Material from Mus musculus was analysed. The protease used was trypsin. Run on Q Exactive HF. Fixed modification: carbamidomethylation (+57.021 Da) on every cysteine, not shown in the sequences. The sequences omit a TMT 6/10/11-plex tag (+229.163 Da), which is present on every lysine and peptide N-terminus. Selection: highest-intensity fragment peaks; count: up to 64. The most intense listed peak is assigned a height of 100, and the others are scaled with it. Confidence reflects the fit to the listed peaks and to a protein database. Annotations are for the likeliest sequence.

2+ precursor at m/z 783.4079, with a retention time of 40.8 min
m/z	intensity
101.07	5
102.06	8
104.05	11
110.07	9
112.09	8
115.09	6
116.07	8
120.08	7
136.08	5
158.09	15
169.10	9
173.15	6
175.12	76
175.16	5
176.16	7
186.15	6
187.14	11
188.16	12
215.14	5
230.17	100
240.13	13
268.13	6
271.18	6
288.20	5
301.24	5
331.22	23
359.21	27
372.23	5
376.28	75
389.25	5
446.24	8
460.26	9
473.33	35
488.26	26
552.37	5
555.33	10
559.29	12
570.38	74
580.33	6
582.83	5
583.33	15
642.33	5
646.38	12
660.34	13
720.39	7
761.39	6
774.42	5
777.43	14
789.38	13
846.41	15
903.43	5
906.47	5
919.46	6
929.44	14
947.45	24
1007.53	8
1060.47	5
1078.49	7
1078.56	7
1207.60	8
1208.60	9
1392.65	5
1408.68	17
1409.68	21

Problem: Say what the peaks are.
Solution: 102.06 = imm(E); 104.05 = imm(M); 112.09 = imm(R-NH3); 158.09 = y1-NH3; 175.12 = y1; 230.17 = tag ion; 271.18 = y2-NH3; 288.20 = y2; 331.22 = a1; 359.21 = b1; 372.23 = y3-NH3; 389.25 = y3; 460.26 = a2; 488.26 = b2; 559.29 = b3; 642.33 = b4-H2O; 660.34 = b4; 761.39 = a5; 777.43 = y7; 789.38 = b5; 846.41 = b6; 906.47 = y8; 919.46 = a7; 929.44 = b7-H2O; 947.45 = b7; 1007.53 = y9; 1060.47 = b8-H2O; 1078.49 = b8; 1078.56 = y10; 1207.60 = y11; 1208.60 = y11 isotope

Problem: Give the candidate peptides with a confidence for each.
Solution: EEATEGTMVTLR - very high